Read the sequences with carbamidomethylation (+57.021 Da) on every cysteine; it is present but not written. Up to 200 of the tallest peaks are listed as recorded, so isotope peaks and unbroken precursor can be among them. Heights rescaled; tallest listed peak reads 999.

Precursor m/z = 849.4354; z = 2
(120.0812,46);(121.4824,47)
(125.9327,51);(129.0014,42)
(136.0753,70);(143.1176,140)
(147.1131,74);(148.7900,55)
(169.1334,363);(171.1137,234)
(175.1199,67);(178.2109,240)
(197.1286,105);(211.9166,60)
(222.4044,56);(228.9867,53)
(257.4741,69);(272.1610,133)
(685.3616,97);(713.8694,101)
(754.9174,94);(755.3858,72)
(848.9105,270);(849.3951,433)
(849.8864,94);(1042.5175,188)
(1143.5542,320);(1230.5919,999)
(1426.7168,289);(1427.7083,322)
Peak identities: 147.1131 [y1]; 685.3616 [y5]; 1042.5175 [y8]; 1143.5542 [y9]; 1230.5919 [y10]; 1426.7168 [y12]; 713.8694 [y12²⁺]; 171.1137 [b2]; 272.1610 [b3]; 755.3858 [y13-H2O²⁺]; 143.1176 [a2]; 169.1334 [PV-CO internal]; 197.1286 [PV internal]; 120.0812 [imm(F)]; 136.0753 [imm(Y)]; 1427.7083 [y12 iso1]
Proposed peptides:
- GLTPVSTEEVFDLYK: 0.99
Mods: none
Calculated monoisotopic mass: 1696.8560 Da
Intensity explained: 69%
Bonds covered: 7 of 14
Protein: 5'-nucleotidase domain-containing protein 3-like (LOC113506463, A0A7E5WXU2)
Protein's organism: Trichoplusia ni
Measured neutral mass: 1696.856 Da
Residues whose order the peaks leave open: G1-L2, P4-V5, E8-V10, F11-Y14

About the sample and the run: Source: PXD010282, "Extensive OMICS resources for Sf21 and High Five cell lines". Species in the dataset: Spodoptera frugiperda and Trichoplusia ni. The sample: strain: High Five; material: cells; extract: tryptic peptides, high pH reversed-phase prefractionated; method: MaxQuant Andromeda peak list, HCD FTMS. Proteins were digested with trypsin. Charge deconvolution was applied to those fragments whose charge was readable.